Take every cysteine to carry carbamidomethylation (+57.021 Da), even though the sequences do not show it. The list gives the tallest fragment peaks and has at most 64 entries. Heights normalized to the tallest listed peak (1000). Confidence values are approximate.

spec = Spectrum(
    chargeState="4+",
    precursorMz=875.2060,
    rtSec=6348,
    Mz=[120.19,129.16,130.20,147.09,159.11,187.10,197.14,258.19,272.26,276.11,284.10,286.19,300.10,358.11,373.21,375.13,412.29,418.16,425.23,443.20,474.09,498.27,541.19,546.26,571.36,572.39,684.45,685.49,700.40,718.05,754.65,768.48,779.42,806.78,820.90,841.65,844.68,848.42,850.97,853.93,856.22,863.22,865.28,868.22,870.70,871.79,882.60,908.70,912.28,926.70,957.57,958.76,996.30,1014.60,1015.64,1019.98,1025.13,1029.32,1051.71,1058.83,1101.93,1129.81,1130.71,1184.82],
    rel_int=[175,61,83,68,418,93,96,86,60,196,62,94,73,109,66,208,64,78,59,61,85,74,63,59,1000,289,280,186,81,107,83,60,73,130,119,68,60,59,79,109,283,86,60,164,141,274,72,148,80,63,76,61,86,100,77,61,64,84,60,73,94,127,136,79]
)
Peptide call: VSESIEINAPADKVWAIVGNFQDGSWIPVVEK (90%)
Theoretical neutral mass: 3496.7878 Da
Mass error: +2.0 ppm
Intensity explained: 47%
Backbone bonds with an ion: 9 of 31
Observed mass: 3496.795 Da
Order not fixed by the main ion series: V1-S2, E3-W15, I17-D23, S25-W26, P28-V30
Explained peaks: 120.19 -> imm. F, 129.16 -> y1-H2O, 147.09 -> y1, 159.11 -> imm. W, 187.10 -> b2, 258.19 -> y2-H2O, 276.11 -> y2, 286.19 -> y5++, 375.13 -> y3 or a4, 498.27 -> b5-H2O, 571.36 -> y5, 572.39 -> y5 M+1, 684.45 -> y6, 820.90 -> b15++, 856.22 -> b16++, 957.57 -> y8, 1014.60 -> y9, 1015.64 -> y9 M+1

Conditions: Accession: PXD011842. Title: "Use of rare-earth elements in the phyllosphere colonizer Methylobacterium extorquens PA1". The sample derives from Methylorubrum extorquens PA1. Recorded for this sample: strain: PA1; material: bacterial cells. Proteolysis was carried out with trypsin. For these measurements the instrument was Orbitrap Fusion and fragmentation was done by HCD. MS2 resolution: low (0.5 m/z tolerance).